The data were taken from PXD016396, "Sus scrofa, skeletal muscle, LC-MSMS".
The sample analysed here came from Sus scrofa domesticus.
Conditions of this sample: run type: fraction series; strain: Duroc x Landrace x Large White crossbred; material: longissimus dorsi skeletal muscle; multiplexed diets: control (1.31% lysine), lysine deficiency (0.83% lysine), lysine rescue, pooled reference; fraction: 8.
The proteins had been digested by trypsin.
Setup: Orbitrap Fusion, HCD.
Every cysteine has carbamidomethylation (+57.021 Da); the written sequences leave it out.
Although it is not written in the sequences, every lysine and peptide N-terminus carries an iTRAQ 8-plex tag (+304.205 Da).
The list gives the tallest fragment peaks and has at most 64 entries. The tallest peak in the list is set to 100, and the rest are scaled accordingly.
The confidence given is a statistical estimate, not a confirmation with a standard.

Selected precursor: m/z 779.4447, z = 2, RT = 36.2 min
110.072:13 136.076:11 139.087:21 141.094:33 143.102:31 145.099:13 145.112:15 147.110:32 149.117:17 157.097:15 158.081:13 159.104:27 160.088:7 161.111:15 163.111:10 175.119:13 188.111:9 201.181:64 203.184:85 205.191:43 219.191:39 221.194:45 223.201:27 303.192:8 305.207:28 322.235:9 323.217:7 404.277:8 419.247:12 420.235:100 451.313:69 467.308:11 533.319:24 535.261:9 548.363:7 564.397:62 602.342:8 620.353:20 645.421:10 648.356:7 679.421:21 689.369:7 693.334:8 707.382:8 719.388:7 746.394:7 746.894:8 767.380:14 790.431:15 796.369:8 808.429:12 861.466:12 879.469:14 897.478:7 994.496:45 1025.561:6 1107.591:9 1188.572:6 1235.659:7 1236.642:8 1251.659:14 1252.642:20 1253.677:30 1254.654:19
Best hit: DLSSTAN[+0.9840]LK
Est. probability: 0.99
Mods: deamidation on N7; Calculated mass: 1556.8871 Da; Precursor error: -7.9 ppm; Share of listed intensity explained: 33%
Assignments: 451.313 y1, 564.397 y2, 679.421 y3, 1025.561 y7, 420.235 b1, 533.319 b2, 620.353 b3, 707.382 b4, 808.429 b5, 879.469 b6, 994.496 b7, 1107.591 b8, 602.342 b3-18, 689.369 b4-18, 790.431 b5-18, 861.466 b6-18